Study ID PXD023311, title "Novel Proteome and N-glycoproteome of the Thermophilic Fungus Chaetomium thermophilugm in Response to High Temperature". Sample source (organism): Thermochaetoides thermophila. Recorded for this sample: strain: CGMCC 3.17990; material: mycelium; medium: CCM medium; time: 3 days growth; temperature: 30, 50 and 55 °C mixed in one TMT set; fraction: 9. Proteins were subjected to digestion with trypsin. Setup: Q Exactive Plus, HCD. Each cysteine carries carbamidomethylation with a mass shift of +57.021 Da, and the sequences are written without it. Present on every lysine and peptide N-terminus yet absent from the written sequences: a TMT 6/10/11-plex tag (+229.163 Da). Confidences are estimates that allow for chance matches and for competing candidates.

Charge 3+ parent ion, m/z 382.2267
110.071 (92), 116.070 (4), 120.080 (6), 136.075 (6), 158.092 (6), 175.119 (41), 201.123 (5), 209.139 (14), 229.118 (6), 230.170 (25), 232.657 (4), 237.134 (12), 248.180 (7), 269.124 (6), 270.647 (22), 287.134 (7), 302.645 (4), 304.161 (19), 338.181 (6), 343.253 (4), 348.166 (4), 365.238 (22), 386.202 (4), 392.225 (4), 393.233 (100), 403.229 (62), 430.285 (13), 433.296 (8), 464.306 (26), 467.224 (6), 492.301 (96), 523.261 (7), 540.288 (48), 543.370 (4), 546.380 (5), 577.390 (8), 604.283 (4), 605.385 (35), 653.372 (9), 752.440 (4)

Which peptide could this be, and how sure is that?
YVIHVER (confidence 99%)

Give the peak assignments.
175.119 (y1), 304.161 (y2), 403.229 (y3), 540.288 (y4), 270.647 (y4++), 653.372 (y5), 752.440 (y6), 393.233 (b1), 492.301 (b2), 605.385 (b3), 158.092 (y1-NH3), 287.134 (y2-NH3), 386.202 (y3-NH3), 523.261 (y4-NH3), 365.238 (a1), 464.306 (a2), 577.390 (a3), 201.123 (internal VE-CO), 209.139 (internal HV-CO), 229.118 (internal VE), 237.134 (internal HV), 110.071 (imm(H)), 136.075 (imm(Y)), 230.170 (whole tag)